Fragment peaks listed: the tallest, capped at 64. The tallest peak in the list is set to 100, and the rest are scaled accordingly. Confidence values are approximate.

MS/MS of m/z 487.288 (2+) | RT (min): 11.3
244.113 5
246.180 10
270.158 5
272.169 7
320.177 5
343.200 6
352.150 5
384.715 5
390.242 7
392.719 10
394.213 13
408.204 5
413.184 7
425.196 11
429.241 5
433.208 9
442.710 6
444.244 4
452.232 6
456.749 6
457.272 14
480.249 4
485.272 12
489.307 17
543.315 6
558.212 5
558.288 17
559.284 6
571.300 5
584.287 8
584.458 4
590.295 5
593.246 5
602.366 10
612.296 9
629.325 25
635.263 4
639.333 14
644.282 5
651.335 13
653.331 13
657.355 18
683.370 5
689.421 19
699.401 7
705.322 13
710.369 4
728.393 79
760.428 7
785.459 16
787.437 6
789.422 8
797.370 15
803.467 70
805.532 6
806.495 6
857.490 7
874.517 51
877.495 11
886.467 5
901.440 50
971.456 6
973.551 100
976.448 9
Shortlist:
#1 VANSIKDVK	very strong, 98%
PTMs: none
Chemical formula: C42H76N12O14
Explained intensity: 28%
Bond coverage: 4 of 8
Source protein: Cobalt-zinc-cadmium resistance protein CzcA (SAMN05444388_10749, A0A1M5QJB6)
Protein's organism: Flavobacterium johnsoniae
Order taken from the database: V1-A2, S4-I5, K6-D7, V8-K9
Interpreted peaks:
244.113 5 ?
246.180 10 y2
270.158 5 ?
272.169 7 ?
320.177 5 ?
343.200 6 y3-H2O
352.150 5 ?
384.715 5 ?
390.242 7 ?
392.719 10 ?
394.213 13 ?
408.204 5 ?
413.184 7 ?
425.196 11 ?
429.241 5 y8-NH3^2
433.208 9 ?
442.710 6 ?
444.244 4 SIKD internal
452.232 6 ?
456.749 6 ?
457.272 14 ?
480.249 4 ?
485.272 12 b5
489.307 17 y4
543.315 6 ?
558.212 5 ?
558.288 17 ?
559.284 6 ?
571.300 5 ?
584.287 8 ?
584.458 4 ?
590.295 5 ?
593.246 5 ?
602.366 10 ?
612.296 9 ?
629.325 25 ?
635.263 4 ?
639.333 14 ?
644.282 5 ?
651.335 13 ?
653.331 13 ?
657.355 18 ?
683.370 5 ?
689.421 19 y6
699.401 7 ?
705.322 13 ?
710.369 4 b7-H2O
728.393 79 b7
760.428 7 ?
785.459 16 y7-H2O
787.437 6 ?
789.422 8 ?
797.370 15 ?
803.467 70 y7
805.532 6 ?
806.495 6 ?
857.490 7 ?
874.517 51 ?
877.495 11 ?
886.467 5 ?
901.440 50 ?
971.456 6 ?
973.551 100 ?
976.448 9 ?

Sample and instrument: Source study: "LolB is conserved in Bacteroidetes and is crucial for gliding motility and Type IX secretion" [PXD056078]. Taxon: Flavobacterium johnsoniae. The peptides come from proteins digested with trypsin. Spectra were acquired on timsTOF Pro.